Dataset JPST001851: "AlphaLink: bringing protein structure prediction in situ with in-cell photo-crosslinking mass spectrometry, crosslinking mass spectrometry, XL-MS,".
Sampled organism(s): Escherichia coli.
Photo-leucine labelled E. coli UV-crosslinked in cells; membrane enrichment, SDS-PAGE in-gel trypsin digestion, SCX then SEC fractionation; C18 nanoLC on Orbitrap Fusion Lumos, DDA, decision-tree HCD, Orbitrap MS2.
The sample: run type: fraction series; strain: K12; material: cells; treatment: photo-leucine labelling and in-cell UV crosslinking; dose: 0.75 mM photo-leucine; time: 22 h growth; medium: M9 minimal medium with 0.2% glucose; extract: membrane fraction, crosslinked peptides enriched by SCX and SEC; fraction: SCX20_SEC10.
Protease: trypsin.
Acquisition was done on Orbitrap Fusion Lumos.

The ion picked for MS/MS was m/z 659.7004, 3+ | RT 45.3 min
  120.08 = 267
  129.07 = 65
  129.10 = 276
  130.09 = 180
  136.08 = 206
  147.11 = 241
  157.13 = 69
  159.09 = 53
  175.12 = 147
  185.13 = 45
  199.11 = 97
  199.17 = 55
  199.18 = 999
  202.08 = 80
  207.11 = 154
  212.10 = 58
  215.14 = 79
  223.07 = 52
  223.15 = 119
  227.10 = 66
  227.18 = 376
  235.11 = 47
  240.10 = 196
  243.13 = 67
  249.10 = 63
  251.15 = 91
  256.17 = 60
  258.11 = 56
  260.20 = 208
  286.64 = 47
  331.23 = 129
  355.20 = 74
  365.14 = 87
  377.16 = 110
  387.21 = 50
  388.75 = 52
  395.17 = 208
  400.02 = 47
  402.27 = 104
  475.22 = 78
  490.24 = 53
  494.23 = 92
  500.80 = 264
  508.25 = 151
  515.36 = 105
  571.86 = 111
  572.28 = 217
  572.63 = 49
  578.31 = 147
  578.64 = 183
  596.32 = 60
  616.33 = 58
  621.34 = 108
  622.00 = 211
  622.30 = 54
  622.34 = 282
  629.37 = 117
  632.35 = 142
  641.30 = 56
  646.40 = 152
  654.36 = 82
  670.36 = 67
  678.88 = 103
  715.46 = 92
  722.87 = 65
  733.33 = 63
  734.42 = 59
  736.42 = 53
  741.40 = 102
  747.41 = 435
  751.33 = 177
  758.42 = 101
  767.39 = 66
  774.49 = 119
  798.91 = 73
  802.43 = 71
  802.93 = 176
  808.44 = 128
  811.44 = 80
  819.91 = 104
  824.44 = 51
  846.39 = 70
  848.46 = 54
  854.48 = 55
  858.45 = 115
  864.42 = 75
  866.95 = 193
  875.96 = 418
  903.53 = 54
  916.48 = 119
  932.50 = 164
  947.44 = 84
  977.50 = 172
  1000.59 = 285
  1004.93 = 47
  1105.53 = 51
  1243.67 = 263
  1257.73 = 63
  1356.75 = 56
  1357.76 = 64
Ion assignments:
m/z 147.11: y1 +K
m/z 260.20: y2 +L
m/z 331.23: y3 +A
m/z 402.27: y4 +A
m/z 515.36: y5 +L
m/z 646.40: y6 +M
m/z 774.49: y7 +K
m/z 903.53: y8 +E
m/z 1000.59: y9 +P
m/z 500.80: y9++
m/z 1243.67: y11 +NE
m/z 622.34: y11++
m/z 1356.75: y12 +I
m/z 678.88: y12++
m/z 747.41: y13++ +H
m/z 811.44: y14++ +Q
m/z 875.96: y15++ +E
m/z 932.50: y16++ +I
m/z 622.00: y16+++
m/z 227.18: b2 +II
m/z 621.34: b5 +EQH
m/z 734.42: b6 +I
m/z 848.46: b7 +N
m/z 977.50: b8 +E
m/z 129.10: y1-H2O
m/z 130.09: y1-NH3
m/z 629.37: y6-NH3
m/z 802.43: y14-H2O++
m/z 802.93: y14-NH3++
m/z 866.95: y15-H2O++
m/z 722.87: b12-H2O++
m/z 199.18: a2
m/z 157.13: internal LA-CO
m/z 185.13: internal LA
m/z 199.11: internal EP-CO
m/z 215.14: internal IE-CO
m/z 223.15: internal HI-CO
m/z 227.10: internal EP
m/z 240.10: internal EQ-H2O
m/z 243.13: internal IE
m/z 251.15: internal HI
m/z 256.17: internal LAA
m/z 258.11: internal EQ
m/z 355.20: internal PEK
m/z 377.16: internal EQH-H2O
m/z 387.21: internal MLAA
m/z 395.17: internal EQH
m/z 494.23: internal HINE
m/z 508.25: internal IEQH
m/z 670.36: internal PEKMLA
m/z 1357.76: y12 isotope
Sequence: IIEQHINEPEKMLAALK
Reliability: 99%
Chemical formula: C88H149N23O26S; Matched intensity: 65%; Backbone bonds with an ion: 16 of 16; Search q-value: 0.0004; Source protein: Tryptophan synthase alpha chain (trpA, P0A877); Residues: 240-256; Taxon: Escherichia coli; Measured neutral mass: 1976.079 Da; Residues the ladder does not order: none